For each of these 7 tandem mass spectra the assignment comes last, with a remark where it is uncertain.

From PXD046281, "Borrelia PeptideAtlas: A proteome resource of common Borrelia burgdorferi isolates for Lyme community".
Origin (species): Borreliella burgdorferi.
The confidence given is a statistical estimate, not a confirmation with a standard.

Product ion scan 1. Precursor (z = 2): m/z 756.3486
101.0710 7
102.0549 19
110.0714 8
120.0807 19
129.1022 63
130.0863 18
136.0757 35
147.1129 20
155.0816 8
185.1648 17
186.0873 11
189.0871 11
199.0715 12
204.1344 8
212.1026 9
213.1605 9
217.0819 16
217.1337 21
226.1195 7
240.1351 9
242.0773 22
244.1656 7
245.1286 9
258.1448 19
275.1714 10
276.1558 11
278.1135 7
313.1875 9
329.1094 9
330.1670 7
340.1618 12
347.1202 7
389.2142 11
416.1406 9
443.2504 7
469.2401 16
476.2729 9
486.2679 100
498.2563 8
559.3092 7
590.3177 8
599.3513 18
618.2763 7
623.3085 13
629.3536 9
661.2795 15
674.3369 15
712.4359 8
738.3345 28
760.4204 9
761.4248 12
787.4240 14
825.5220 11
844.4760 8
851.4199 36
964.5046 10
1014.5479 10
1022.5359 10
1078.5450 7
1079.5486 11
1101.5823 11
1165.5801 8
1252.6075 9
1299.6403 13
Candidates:
#1 [+42.0106]-SESSNLLDM[+15.9949]SIEK isolated at M+1, probability 0.98
Formula: C61H103N15O27S | Cleavages seen: 10 of 12 | Precursor neutral mass: 1510.683 Da (M+1 peak) | Order not shown by the fragments: S1-E2, S10-I11
Interpreted peaks: {"y1": 147.1129, "y2": 276.1558, "y4": 476.2729, "y5": 623.3085, "y6": 738.3345, "y7": 851.4199, "y8": 964.5046, "y9": 1078.5450, "y10": 1165.5801, "y11": 1252.6075, "y1-H2O": 129.1022, "y1-NH3": 130.0863, "y2-H2O": 258.1448, "y5-CH4SO": 559.3092, "y6-CH4SO": 674.3369, "y7-CH4SO": 787.4240, "y9-CH4SO": 1014.5479, "y10-CH4SO": 1101.5823, "a1": 102.0549, "int(SIE)": 330.1670, "y9 iso1": 1079.5486}

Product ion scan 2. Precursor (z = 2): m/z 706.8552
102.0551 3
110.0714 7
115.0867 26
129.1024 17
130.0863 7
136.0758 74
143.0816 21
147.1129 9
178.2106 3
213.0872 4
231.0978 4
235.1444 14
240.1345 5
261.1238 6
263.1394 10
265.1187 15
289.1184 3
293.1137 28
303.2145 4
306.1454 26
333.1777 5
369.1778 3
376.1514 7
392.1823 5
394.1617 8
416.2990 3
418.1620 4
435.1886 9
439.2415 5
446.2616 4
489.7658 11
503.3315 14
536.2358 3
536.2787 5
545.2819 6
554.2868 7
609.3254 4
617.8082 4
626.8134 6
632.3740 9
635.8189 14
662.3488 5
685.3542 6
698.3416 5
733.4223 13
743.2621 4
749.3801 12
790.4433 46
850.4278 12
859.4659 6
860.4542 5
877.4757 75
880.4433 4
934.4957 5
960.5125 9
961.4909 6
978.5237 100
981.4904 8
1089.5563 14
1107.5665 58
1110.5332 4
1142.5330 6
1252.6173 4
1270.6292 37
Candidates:
#1 [+42.0106]-VYETSGTESLRK isolated at M+1, probability 0.90
Formula: C60H98N16O23 | Cleavages seen: 11 of 11 | Precursor neutral mass: 1411.696 Da (M+1 peak) | Order not shown by the fragments: none
Interpreted peaks: {"y1": 147.1129, "y2": 303.2145, "y3": 416.2990, "y4": 503.3315, "y5": 632.3740, "y6": 733.4223, "y7": 790.4433, "y8": 877.4757, "y8²⁺": 439.2415, "y9": 978.5237, "y9²⁺": 489.7658, "y10": 1107.5665, "y10²⁺": 554.2868, "y11": 1270.6292, "y11²⁺": 635.8189, "y1-H2O": 129.1024, "y1-NH3": 130.0863, "y8-H2O": 859.4659, "y8-NH3": 860.4542, "y9-H2O": 960.5125, "y9-NH3": 961.4909, "y10-H2O": 1089.5563, "y10-H2O²⁺": 545.2819, "y11-H2O": 1252.6173, "y11-H2O²⁺": 626.8134, "int(ET-H2O)": 213.0872, "int(ET)": 231.0978, "int(YE-CO)": 265.1187, "int(YE)": 293.1137, "int(YET-H2O)": 376.1514, "int(YET)": 394.1617, "imm E": 102.0551, "imm Y": 136.0758}

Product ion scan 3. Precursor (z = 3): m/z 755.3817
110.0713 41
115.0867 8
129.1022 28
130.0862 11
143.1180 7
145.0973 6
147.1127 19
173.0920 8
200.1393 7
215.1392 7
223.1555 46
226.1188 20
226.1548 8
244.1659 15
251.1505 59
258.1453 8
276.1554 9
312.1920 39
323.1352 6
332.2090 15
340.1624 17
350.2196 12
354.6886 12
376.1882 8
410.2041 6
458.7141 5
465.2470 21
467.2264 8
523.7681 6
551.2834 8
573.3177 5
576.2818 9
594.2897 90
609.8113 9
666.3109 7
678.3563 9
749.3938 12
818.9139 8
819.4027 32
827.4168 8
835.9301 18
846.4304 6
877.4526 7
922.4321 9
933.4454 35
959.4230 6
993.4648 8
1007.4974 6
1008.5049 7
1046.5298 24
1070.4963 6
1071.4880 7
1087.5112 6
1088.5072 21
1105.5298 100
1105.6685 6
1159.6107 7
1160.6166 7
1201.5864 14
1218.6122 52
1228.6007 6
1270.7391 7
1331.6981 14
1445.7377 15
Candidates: unknown
Precursor neutral mass: 2263.123 Da

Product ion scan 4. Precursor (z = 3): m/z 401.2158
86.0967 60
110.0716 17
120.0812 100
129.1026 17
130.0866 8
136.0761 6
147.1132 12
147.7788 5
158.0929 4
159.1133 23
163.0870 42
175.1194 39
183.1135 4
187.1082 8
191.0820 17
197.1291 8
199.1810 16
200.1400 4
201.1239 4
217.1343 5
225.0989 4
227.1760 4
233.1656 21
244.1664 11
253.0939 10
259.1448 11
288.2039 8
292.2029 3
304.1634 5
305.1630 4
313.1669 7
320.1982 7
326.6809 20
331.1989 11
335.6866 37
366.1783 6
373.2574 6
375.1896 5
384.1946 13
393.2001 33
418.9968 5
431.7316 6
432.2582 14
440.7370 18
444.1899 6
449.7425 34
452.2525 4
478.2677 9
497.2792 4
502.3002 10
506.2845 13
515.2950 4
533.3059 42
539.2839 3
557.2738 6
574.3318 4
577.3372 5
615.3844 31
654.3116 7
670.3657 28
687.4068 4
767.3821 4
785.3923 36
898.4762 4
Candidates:
#1 [+42.0106]-FIIDHTKER isolated at M+1, probability 0.90
Formula: C54H85N15O16 | Cleavages seen: 8 of 8 | Precursor neutral mass: 1200.626 Da (M+1 peak) | Order not shown by the fragments: none
Interpreted peaks: {"y1": 175.1194, "y2": 304.1634, "y3": 432.2582, "y4": 533.3059, "y5": 670.3657, "y5²⁺": 335.6866, "y6": 785.3923, "y6²⁺": 393.2001, "y7": 898.4762, "y7²⁺": 449.7425, "y8²⁺": 506.2845, "y1-NH3": 158.0929, "y4-H2O": 515.2950, "y5-H2O²⁺": 326.6809, "y6-H2O": 767.3821, "y6-H2O²⁺": 384.1946, "y8-H2O²⁺": 497.2792, "b7-NH3²⁺": 440.7370, "int(II-CO)": 199.1810, "int(DH-CO)": 225.0989, "int(II)": 227.1760, "int(DH)": 253.0939, "int(IDH)": 366.1783, "imm L/I": 86.0967, "imm H": 110.0716, "imm F": 120.0812}

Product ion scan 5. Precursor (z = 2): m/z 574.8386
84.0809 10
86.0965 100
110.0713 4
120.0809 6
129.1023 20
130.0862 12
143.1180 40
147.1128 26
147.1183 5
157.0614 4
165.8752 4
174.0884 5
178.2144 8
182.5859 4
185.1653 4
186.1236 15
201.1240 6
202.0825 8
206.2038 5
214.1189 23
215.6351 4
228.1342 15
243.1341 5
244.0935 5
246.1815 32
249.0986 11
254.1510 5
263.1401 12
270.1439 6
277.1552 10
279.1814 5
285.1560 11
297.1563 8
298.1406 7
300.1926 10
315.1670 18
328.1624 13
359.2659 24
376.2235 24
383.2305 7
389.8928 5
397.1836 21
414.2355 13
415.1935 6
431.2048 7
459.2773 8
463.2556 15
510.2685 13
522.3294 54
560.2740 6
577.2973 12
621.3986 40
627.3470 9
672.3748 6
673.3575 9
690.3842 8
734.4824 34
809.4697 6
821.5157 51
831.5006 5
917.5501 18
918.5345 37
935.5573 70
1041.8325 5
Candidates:
#1 [+42.0106]-GINSLVYIVK isolated at M+1, probability 0.60
#2 [+42.0106]-GIN[+0.9840]SLVYIVK, probability 0.30
Deamidation and a 13C precursor both add about 1 Da.
Precursor neutral mass: 1147.663 Da (M+1 peak)
Interpreted peaks, taking the likeliest candidate: {"y1": 147.1128, "y2": 246.1815, "y3": 359.2659, "y4": 522.3294, "y5": 621.3986, "y6": 734.4824, "y7": 821.5157, "y8": 935.5573, "y1-H2O": 129.1023, "y1-NH3": 130.0862, "y8-H2O": 917.5501, "y8-NH3": 918.5345, "y8-H2O²⁺": 459.2773, "int(NS-CO)": 174.0884, "int(SL)": 201.1240, "int(NS)": 202.0825, "int(IN)": 228.1342, "int(VY)": 263.1401, "int(YI)": 277.1552, "int(INS-H2O)": 297.1563, "int(SLV)": 300.1926, "int(INS)": 315.1670, "int(LVY)": 376.2235, "int(NSLV)": 414.2355, "int(SLVY)": 463.2556, "imm K-NH3": 84.0809, "imm L/I": 86.0965}

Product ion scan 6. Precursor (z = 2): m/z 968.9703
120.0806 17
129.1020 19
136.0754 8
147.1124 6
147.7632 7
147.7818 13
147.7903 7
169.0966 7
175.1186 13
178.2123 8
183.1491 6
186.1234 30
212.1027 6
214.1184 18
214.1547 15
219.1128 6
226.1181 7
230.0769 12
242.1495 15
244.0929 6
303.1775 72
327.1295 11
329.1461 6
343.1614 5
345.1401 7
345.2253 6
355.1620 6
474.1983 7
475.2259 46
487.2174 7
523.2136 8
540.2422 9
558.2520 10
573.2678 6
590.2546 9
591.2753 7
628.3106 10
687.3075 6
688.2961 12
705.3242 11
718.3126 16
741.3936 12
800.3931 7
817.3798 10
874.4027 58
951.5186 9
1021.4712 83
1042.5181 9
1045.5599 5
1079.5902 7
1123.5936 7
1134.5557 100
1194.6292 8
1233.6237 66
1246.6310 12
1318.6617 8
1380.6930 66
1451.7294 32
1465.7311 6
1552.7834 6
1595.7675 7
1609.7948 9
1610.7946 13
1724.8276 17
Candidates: none found
Precursor neutral mass: 1935.926 Da

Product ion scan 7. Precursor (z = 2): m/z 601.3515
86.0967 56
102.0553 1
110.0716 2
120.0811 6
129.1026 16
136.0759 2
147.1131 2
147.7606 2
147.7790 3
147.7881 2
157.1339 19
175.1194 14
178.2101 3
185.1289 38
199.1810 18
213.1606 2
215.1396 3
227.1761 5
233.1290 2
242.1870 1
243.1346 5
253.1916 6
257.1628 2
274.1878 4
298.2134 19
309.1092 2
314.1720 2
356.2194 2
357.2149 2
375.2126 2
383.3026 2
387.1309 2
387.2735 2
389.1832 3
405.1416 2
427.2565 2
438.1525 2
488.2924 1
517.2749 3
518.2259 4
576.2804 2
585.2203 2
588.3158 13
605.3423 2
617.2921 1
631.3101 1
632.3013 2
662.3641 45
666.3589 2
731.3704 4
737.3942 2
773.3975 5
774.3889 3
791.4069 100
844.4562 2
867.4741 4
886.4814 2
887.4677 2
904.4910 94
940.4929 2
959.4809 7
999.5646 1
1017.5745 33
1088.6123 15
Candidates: unassigned
Precursor neutral mass: 1200.688 Da